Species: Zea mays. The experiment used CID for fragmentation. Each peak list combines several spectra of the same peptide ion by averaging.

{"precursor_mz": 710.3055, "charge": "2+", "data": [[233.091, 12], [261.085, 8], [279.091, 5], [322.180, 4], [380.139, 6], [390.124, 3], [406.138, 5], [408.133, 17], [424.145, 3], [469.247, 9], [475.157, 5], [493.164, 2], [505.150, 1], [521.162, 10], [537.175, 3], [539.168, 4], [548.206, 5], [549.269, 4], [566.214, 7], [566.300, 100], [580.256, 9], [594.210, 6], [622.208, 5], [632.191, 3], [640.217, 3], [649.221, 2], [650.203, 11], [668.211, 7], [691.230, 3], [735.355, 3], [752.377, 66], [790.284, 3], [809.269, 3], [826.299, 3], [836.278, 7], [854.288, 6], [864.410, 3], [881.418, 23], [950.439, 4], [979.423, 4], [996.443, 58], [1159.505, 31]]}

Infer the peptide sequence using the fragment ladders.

Charge 2+ and m/z 710.3055 put the neutral mass of the precursor at 1418.596 Da.

y series | from C-terminus | start H2O + H+ (19.018):
y2 322.180: +303.162 = possibly F + R
y3 469.247: +147.067 = F
y4 566.300: +97.053 = P
y5 752.377: +186.077 = W
y6 881.418: +129.041 = E
y7 996.443: +115.025 = a mass that would fit D
y8 1159.505: +163.062 = Y
The whole peptide (MH+) lies 260.10 above the last y ion, matching possibly E + M, or P + Y

From the N-terminus, the b series, with one proton (1.007) as its origin:
b2 261.085: +260.078 = possibly E + M
b3 424.145: +163.060 = Y
b4 539.168: +115.023 = a mass that would fit D
b5 668.211: +129.043 = E
b6 854.288: +186.077 = W

Reading, N- to C-terminus: <260.078>Y<115.023>EWPF<303.162> (unresolved stretches are given as masses).

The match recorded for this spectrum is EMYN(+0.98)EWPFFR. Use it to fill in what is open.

EM accounts for the 260.078 gap (calc. 260.083).
N(+0.98) accounts for the 115.023 gap (calc. 115.027).
FR accounts for the 303.162 gap (calc. 303.170).
Total: 1418.597 Da calculated, 1418.596 Da from the precursor.

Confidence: near certain
Matched peaks: 322.180 [y2], 469.247 [y3], 566.300 [y4], 752.377 [y5], 881.418 [y6], 996.443 [y7], 1159.505 [y8], 580.256 [y8²⁺], 261.085 [b2], 424.145 [b3], 539.168 [b4], 668.211 [b5], 854.288 [b6], 549.269 [y4-NH3], 735.355 [y5-NH3], 979.423 [y7-NH3], 406.138 [b3-H2O], 521.162 [b4-H2O], 650.203 [b5-H2O], 836.278 [b6-H2O], 233.091 [a2], 640.217 [a5], 826.299 [a6], 279.091 [internal YN(+0.98)], 390.124 [internal YN(+0.98)E-H2O], 408.133 [internal YN(+0.98)E], 594.210 [internal YN(+0.98)EW]